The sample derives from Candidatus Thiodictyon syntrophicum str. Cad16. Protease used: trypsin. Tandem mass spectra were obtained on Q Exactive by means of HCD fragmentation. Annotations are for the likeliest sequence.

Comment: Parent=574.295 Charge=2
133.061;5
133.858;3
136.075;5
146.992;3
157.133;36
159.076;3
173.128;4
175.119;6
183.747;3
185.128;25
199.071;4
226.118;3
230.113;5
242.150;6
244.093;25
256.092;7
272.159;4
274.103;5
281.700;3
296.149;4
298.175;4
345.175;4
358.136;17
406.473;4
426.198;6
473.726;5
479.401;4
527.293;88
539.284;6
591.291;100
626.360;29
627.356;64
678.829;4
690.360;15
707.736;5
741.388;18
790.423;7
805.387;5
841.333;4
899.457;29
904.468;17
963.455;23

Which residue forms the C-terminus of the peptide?
Arginine, symbol R.

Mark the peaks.
- 175.119: y1
- 591.291: y5
- 296.149: y5++
- 690.360: y6
- 805.387: y7
- 963.455: y9
- 185.128: b2
- 242.150: b3
- 527.293: y5-CH4SO
- 626.360: y6-CH4SO
- 741.388: y7-CH4SO
- 899.457: y9-CH4SO
- 539.284: b6-H2O
- 157.133: a2
- 230.113: internal AGT
- 256.092: internal GTD-H2O
- 274.103: internal GTD
- 298.175: internal VPT

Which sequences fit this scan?
LAGTDVPTAM[Oxidation]R [0.99]

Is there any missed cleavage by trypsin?
None present.

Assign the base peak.
The peak at m/z 591.291 is y5: the last 5 residues (PTAMR), charge 1+.

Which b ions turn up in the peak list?
b2 and b3.

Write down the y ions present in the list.
y1, y5, y6, y7 and y9.